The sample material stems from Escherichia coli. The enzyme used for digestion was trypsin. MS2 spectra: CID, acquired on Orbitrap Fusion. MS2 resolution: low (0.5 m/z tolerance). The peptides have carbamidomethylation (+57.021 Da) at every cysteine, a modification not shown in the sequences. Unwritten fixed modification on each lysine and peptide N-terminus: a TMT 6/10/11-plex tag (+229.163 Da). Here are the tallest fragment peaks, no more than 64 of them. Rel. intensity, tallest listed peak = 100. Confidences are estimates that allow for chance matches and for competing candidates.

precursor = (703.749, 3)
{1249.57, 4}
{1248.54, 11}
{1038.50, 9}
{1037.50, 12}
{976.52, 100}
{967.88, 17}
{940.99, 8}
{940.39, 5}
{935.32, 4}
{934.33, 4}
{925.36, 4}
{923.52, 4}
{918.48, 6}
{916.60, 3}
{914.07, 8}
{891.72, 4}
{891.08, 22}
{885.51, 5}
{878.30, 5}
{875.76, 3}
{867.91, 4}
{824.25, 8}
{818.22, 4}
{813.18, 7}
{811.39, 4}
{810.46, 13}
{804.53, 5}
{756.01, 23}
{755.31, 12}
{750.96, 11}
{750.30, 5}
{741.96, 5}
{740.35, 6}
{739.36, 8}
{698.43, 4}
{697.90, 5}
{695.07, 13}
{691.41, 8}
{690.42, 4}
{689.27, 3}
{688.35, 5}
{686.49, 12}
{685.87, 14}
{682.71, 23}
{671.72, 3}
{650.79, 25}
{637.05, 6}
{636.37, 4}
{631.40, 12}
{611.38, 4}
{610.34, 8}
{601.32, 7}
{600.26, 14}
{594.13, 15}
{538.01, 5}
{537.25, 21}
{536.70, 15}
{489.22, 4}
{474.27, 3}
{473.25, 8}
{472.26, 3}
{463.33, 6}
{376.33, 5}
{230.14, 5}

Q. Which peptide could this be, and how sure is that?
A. VGVDKDNLAEFSK (confidence 0.99)

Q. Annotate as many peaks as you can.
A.
| m/z | ion |
|---|---|
| 376.33 | y1+ |
| 463.33 | y2+ |
| 537.25 | b6++ |
| 594.13 | b7++ |
| 600.26 | b4+ |
| 601.32 | b4+ M+1 |
| 610.34 | y3+ |
| 611.38 | y3+ M+1 |
| 650.79 | b8++ |
| 685.87 | b9++ |
| 739.36 | y4+ |
| 750.30 | b10++ |
| 755.31 | y9++ |
| 810.46 | y5+ |
| 811.39 | y5+ M+1 |
| 824.25 | b11++ |
| 891.08 | y12++ |
| 923.52 | y6+ |
| 1037.50 | y7+ |
| 1038.50 | y7+ M+1 |

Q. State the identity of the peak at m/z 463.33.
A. The annotation at m/z 463.33 is y2+, which stands for the last 2 residues (SK), charge 1+.

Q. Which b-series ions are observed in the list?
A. b4, b6, b7, b8, b9, b10 and b11.

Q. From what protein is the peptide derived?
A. D-galactose/methyl-galactoside binding periplasmic protein MglB (mglB, P0AEE5), residues 319 to 331.